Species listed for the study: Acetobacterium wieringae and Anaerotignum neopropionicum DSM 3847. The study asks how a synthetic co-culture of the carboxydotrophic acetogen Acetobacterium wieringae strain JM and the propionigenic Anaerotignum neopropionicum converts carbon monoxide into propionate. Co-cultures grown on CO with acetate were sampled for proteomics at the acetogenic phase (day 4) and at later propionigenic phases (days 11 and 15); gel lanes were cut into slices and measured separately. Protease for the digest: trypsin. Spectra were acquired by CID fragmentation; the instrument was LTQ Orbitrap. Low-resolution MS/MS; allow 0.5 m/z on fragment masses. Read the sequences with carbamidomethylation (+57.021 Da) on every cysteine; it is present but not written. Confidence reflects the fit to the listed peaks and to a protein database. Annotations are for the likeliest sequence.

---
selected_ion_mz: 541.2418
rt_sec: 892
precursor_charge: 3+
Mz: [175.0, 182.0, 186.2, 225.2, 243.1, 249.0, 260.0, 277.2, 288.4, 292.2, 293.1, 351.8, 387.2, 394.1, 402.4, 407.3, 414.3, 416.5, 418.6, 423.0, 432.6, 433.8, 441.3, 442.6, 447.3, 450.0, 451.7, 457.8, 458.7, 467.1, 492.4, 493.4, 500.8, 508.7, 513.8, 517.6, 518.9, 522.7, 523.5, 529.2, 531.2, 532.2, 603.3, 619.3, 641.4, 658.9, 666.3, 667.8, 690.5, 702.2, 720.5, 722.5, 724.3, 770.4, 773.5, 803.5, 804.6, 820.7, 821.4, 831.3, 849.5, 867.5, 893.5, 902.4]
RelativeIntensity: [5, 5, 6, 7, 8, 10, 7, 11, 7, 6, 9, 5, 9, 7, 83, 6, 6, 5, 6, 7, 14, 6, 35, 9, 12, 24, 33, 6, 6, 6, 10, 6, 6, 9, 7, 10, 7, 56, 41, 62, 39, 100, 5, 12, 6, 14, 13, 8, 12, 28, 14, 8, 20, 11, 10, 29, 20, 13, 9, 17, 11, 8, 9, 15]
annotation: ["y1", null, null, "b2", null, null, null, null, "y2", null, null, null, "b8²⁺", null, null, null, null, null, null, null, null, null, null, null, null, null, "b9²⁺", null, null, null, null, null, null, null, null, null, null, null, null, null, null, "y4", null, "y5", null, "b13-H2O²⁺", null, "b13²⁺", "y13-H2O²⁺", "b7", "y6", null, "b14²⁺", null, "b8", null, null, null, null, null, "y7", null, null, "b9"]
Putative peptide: SHYEGGAAETSDEIR (99%)
Formula: C66H100N20O28
Monoisotopic mass: 1620.7016 Da
Error: +1.2 ppm
Bond coverage: 8 of 14
Observed mass: 1620.704 Da
Residues whose order the peaks leave open: S1-H2, Y3-A7, D12-E13